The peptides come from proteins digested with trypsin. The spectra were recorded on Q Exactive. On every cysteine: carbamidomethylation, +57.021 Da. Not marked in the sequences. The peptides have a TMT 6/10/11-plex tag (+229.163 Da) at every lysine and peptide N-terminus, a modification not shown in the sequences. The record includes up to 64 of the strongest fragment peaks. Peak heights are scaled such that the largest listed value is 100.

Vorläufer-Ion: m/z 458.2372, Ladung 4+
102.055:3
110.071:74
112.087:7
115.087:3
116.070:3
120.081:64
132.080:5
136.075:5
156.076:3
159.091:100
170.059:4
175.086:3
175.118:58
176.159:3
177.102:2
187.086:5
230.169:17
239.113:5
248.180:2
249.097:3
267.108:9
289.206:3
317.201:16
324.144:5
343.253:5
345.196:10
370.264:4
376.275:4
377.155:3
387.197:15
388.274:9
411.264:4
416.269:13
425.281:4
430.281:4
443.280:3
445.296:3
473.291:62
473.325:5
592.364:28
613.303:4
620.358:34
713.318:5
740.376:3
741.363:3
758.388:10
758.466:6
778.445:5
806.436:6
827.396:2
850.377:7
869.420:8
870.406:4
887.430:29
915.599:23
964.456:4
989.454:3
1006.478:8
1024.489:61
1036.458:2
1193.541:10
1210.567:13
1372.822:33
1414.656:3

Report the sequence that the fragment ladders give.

The precursor, m/z 458.2372 with charge state 4+, has neutral mass 1828.920 Da.

y ladder, starting at 19.018 for water plus a proton, read from the C-terminus:
y1 175.118: +156.100 = R
y3 387.197: +212.079 = possibly D + P (order not shown)
y ion 758.388: +371.191 = a stretch that the mass alone does not identify
y ion 887.430: +129.042 = E
y ion 1024.489: +137.059 = H
y ion 1210.567: +186.078 = W
y ion 1414.656: +204.089 = possibly F + G (order not shown)
From the last y ion to the intact peptide (MH+): 415.27 = possibly S + V, after taking off the terminal +229.16 (order not shown)

In the b series, reading runs from the N-terminus and begins at a proton (1.007):
b1 317.201: +316.194 = S with the terminal +229.16
b2 416.269: +99.068 = V
b3 473.291: +57.022 = G
b4 620.358: +147.067 = F
b5 806.436: +186.078 = W

These steps get as far as SVGFWHE<gap 371.191><gap 212.079>R, leaving the gaps open.

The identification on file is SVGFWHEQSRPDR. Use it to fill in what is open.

371.191 Da is QSR, whose residues add up to 371.192.
212.079 Da is PD, whose residues add up to 212.080.
Peptide mass: 1828.917 Da (calculated).

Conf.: 0.99
Assigned peaks: 159.091 = imm W, 110.071 = imm H, 120.081 = imm F, 473.291 = b3, 1024.489 = y8, 175.118 = y1, 620.358 = b4, 887.430 = y7, 592.364 = a4, 230.169 = tag ion, 317.201 = b1, 387.197 = y3, 1210.567 = y9, 416.269 = b2, 1193.541 = y9-NH3, 758.388 = y6, 388.274 = a2, 267.108 = HE internal, 1006.478 = y8-H2O, 869.420 = y7-H2O, 112.087 = imm R-NH3, 806.436 = b5, 239.113 = HE-CO internal, 324.144 = WH internal, 778.445 = a5, 613.303 = y5-NH3, 870.406 = y7-NH3, 289.206 = a1, 249.097 = HE-H2O internal, 740.376 = y6-H2O, 445.296 = a3, 741.363 = y6-NH3, 102.055 = imm E, 1414.656 = y11